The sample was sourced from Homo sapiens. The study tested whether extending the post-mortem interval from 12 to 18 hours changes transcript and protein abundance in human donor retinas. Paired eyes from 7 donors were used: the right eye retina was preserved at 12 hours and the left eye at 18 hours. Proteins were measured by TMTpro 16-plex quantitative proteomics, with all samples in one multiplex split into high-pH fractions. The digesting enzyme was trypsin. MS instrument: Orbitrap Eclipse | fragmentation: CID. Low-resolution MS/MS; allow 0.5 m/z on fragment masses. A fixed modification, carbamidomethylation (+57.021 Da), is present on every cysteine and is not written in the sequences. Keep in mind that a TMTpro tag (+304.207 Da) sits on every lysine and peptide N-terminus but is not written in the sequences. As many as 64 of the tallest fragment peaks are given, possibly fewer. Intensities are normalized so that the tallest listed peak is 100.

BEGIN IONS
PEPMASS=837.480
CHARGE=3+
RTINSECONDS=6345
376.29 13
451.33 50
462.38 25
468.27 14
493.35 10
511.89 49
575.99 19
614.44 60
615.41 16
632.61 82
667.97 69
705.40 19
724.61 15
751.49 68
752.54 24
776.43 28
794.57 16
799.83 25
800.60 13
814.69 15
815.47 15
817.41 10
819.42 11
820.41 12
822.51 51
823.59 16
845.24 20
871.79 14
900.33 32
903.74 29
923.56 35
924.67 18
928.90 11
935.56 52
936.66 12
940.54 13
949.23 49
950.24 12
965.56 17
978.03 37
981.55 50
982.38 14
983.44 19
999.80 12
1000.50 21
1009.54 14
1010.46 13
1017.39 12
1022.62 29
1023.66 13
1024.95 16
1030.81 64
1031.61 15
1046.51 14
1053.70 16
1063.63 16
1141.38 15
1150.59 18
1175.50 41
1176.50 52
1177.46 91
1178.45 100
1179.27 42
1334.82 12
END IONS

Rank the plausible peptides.
1. TSPDAFVQLALQLAHYK, 99%

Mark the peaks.
376.29 -> y3^2+; 451.33 -> y1; 468.27 -> y5^2+; 493.35 -> b2; 575.99 -> b8^2+; 614.44 -> y2; 615.41 -> y2 iso1; 632.61 -> b9^2+; 667.97 -> b10^2+; 705.40 -> b4; 724.61 -> b11^2+; 751.49 -> y3; 752.54 -> y3 iso1; 776.43 -> b5; 794.57 -> y11^2+; 822.51 -> y4; 823.59 -> y4 iso1; 845.24 -> b13^2+; 903.74 -> y13^2+; 923.56 -> b6; 924.67 -> b6 iso1; 935.56 -> y5; 936.66 -> y5 iso1; 949.23 -> b15^2+; 1009.54 -> y15^2+; 1022.62 -> b7; 1023.66 -> b7 iso1; 1030.81 -> b16^2+; 1063.63 -> y6; 1150.59 -> b8; 1334.82 -> b10

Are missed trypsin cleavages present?
Zero.

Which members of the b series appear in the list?
b2, b4, b5, b6, b7, b8, b9, b10, b11, b13, b15 and b16.

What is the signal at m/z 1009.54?
That's y15^2+ at m/z 1009.54, in other words the last 15 residues (PDAFVQLALQLAHYK), charge 2+.